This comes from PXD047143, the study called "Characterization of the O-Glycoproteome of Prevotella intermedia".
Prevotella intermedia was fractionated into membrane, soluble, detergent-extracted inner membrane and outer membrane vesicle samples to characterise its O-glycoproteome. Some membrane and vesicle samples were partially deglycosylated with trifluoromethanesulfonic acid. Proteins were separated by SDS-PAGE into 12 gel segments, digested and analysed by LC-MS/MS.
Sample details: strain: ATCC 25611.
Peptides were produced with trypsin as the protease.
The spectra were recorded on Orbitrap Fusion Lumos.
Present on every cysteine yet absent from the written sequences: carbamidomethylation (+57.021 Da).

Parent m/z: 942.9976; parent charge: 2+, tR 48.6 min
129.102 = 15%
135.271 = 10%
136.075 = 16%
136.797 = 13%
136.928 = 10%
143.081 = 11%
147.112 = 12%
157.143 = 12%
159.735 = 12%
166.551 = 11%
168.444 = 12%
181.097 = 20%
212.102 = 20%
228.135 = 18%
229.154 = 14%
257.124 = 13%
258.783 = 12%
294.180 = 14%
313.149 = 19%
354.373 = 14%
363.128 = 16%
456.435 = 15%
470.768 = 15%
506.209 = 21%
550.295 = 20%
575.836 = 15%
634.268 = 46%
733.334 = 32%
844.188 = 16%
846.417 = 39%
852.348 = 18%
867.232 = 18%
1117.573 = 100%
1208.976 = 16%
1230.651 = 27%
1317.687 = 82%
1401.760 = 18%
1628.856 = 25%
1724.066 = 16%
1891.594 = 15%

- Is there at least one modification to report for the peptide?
  Nope.

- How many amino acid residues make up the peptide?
  Residues: 18.

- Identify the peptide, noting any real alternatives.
  AANPTLSLGTILVQDDEK 0.99

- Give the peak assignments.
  {"1117.573": "y10", "1317.687": "y12", "634.268": "y5", "846.417": "y7", "733.334": "y6", "1230.651": "y11", "1628.856": "y15", "506.209": "y4", "550.295": "b6-H2O", "212.102": "internal NP", "313.149": "internal NPT", "228.135": "internal VQ", "129.102": "y1-H2O", "257.124": "b3", "147.112": "y1", "143.081": "b2"}

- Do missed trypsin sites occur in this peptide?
  No, none.

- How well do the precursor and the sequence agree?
  Referenced to the computed m/z of 942.9993, the error is -1.8 ppm.

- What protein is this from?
  TonB-dependent receptor (CTM58_07905, A0A2M8TVP5), residues 97 to 114 (shared; other genes: 5).